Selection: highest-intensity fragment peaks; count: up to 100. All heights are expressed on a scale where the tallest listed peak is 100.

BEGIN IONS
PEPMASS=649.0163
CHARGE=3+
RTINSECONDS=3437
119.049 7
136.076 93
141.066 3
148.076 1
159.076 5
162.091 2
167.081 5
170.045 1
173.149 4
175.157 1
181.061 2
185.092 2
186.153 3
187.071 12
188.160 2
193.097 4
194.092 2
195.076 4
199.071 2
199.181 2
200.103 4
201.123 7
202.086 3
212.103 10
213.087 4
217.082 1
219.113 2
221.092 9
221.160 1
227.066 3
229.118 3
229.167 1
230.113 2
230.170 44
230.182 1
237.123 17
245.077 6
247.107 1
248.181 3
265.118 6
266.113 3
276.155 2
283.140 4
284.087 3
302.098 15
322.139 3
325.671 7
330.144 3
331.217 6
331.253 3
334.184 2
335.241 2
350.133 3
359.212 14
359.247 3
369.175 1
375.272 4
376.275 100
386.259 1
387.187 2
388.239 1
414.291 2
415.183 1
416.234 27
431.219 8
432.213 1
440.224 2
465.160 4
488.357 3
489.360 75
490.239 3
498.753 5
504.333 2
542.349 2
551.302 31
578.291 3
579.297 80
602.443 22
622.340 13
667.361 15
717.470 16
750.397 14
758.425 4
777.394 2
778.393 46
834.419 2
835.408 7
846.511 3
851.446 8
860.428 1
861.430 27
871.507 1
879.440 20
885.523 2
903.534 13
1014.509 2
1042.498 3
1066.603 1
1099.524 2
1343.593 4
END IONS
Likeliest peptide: [+229.1629]-EGYAQTYGEDLLK[+229.1629]
Posterior probability: 99%
Other candidates: -
Mods: a TMT 6/10/11-plex tag on the N-terminus and a TMT 6/10/11-plex tag on K13
Monoisotopic mass: 1944.0246 Da
Mass error: +1.3 ppm
Intensity explained: 82%
Bonds covered: 11 of 12
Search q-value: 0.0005
Species: Pisum sativum
Stretches of unproven order: A4-Q5
Matched peaks: imm. Y at 136.076, internal-GE-CO at 159.076, internal-GE at 187.071, internal-GY-CO at 193.097, internal-AQ at 200.103, internal-DL-CO at 201.123, internal-QT-H2O at 212.103, internal-ED-CO at 217.082, internal-GY at 221.092, internal-ED-H2O at 227.066, internal-DL at 229.118, internal-QT at 230.113, tag ion at 230.170, internal-TY-CO at 237.123, internal-ED at 245.077, internal-TY-H2O at 247.107, internal-TY at 265.118, internal-GED-H2O at 284.087, internal-GED at 302.098, internal-TYG at 322.139, a1 at 331.217, internal-YGE at 350.133, b1 at 359.212, y1-NH3 at 359.247, y1 at 376.275, a2 at 388.239, internal-GEDL at 415.183, b2 at 416.234, internal-YGED at 465.160, y2 at 489.360, a3 at 551.302, b3 at 579.297, y3 at 602.443, y4 at 717.470, a5 at 750.397, b5 at 778.393, y5 at 846.511, a6 at 851.446, b6-H2O at 861.430, b6 at 879.440, y6-H2O at 885.523, y6 at 903.534, a7 at 1014.509, b7 at 1042.498, y7 at 1066.603, b8 at 1099.524, b10 at 1343.593

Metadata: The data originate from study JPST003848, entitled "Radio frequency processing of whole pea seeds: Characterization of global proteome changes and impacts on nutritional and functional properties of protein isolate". Derived from Lathyrus oleraceus subsp. oleraceus. Recorded for this sample: material: seed protein isolate. For digestion, trypsin was used. Instrument used: Q Exactive. Fragmentation used: HCD.